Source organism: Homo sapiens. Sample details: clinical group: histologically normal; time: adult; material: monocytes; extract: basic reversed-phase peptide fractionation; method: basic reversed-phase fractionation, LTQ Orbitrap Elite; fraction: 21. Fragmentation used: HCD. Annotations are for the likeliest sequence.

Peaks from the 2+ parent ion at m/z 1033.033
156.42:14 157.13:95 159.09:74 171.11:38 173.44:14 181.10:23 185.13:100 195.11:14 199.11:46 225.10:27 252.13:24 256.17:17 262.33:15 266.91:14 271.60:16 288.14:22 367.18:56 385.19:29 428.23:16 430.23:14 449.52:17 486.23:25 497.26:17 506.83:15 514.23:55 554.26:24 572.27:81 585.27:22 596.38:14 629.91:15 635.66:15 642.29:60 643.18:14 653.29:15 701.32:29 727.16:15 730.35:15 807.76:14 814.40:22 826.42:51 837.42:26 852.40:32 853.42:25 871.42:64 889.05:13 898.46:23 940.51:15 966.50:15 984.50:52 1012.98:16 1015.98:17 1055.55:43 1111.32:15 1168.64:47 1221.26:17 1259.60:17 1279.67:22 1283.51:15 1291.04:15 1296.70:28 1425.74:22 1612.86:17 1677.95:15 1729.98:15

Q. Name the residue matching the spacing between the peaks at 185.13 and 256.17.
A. It works out to 71.04, which fits alanine (A) (residue mass 71.04).

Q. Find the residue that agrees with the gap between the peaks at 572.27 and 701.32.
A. Peak-to-peak difference 129.05; matches glutamate (E), residue mass 129.04.

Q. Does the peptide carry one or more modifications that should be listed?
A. No.

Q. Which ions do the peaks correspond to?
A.
b2: 185.13
a2: 157.13
y5: 572.27
imm W: 159.09
y8: 871.42
y9: 984.50
y11: 1168.64
int PT: 199.11
y10: 1055.55
int LG: 171.11
int PTW: 385.19
y6: 701.32
y12: 1296.70
int HS: 225.10
y8-H2O: 853.42
y5-H2O: 554.26
int PT-H2O: 181.10
y13: 1425.74
y12-NH3: 1279.67
int TW: 288.14
y7: 814.40
b3: 256.17
b15-H2O: 1612.86
y9-H2O: 966.50

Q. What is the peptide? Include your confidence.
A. ALAPTWEQLALGLEHSETV
Chance of being right: 99%
Alternative assignments: none found

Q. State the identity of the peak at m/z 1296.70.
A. The ion at m/z 1296.70 is y12, corresponding to the last 12 residues (QLALGLEHSETV), charge 1+.

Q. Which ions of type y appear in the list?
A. y5, y6, y7, y8, y9, y10, y11, y12 and y13.